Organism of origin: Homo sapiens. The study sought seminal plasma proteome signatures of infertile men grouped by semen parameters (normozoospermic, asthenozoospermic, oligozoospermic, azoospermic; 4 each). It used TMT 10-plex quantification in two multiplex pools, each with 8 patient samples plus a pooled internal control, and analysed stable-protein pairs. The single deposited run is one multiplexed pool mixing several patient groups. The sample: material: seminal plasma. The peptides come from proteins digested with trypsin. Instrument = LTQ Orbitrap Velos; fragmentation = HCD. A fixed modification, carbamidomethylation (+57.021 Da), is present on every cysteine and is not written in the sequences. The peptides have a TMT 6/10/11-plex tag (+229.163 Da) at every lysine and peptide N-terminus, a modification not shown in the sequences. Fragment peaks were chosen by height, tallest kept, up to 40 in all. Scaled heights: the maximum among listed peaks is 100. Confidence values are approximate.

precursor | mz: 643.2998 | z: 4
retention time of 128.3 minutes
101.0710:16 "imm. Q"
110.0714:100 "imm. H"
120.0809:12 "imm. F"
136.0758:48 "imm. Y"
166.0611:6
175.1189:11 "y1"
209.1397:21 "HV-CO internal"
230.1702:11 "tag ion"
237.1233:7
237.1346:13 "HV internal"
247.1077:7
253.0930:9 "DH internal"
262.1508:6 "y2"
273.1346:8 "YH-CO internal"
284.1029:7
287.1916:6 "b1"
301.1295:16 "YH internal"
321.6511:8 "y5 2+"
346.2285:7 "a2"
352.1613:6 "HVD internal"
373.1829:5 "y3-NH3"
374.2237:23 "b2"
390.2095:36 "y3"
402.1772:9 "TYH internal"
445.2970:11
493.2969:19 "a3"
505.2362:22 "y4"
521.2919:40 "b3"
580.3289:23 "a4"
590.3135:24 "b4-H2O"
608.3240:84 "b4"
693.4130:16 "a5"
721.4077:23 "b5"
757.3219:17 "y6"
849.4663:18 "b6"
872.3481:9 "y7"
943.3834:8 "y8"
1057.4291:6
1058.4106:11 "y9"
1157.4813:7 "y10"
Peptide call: GSFSIQYTYHVDAN[Deamidated]DHDQSR
Chance of being right: 0.99
Formula: C108[13C]4H161N30[15N]O39
Precursor mass error: +1.1 ppm
Share of listed intensity explained: 94%
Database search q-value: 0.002
Protein: Semenogelin-1 (SEMG1, P04279)
Species: Homo sapiens
Order taken from the database: Y7-H10